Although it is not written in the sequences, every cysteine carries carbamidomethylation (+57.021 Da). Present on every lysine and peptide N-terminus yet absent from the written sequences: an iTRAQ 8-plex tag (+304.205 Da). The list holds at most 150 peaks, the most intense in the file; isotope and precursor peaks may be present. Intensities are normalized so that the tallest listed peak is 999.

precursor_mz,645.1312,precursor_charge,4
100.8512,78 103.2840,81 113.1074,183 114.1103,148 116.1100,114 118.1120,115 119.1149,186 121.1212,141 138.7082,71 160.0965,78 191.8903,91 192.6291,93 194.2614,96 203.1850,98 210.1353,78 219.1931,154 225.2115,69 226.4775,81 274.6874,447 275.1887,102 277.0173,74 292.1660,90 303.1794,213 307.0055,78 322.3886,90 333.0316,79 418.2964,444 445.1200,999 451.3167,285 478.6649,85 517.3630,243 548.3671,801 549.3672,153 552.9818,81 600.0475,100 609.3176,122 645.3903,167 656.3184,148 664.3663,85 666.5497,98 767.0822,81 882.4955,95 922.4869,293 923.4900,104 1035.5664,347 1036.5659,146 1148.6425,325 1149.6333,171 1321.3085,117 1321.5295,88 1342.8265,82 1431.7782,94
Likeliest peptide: LVM[Oxidation]EELLPTLQTDLLPK
Confidence: high, 90%
Runners-up: -
Formula: C103[13C]14H201N25[15N]2O34S
Bonds covered: 7 of 16
Residues whose order the peaks leave open: M3-E5, P8-L15
Peak identities:
* 113.1074 = reporter ion
* 114.1103 = reporter ion
* 116.1100 = reporter ion
* 118.1120 = reporter ion
* 119.1149 = reporter ion
* 121.1212 = reporter ion
* 274.6874 = y2++
* 275.1887 = y2++ isotope
* 418.2964 = b1+
* 451.3167 = y1+
* 517.3630 = b2+
* 548.3671 = y2+
* 549.3672 = y2+ isotope
* 656.3184 = int PTLQTD
* 922.4869 = b5+
* 923.4900 = b5+ isotope
* 1035.5664 = b6+
* 1036.5659 = b6+ isotope
* 1148.6425 = b7+
* 1149.6333 = b7+ isotope

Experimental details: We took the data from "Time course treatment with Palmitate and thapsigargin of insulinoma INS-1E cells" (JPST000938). The sample comes from Rattus rattus. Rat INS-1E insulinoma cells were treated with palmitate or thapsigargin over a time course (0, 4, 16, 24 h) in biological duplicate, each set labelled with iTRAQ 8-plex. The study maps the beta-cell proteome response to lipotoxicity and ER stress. Sample conditions: material: INS-1E insulinoma cells; strain: INS-1E. Protease used: trypsin. Tandem mass spectra were obtained on LTQ Orbitrap Velos by means of HCD fragmentation.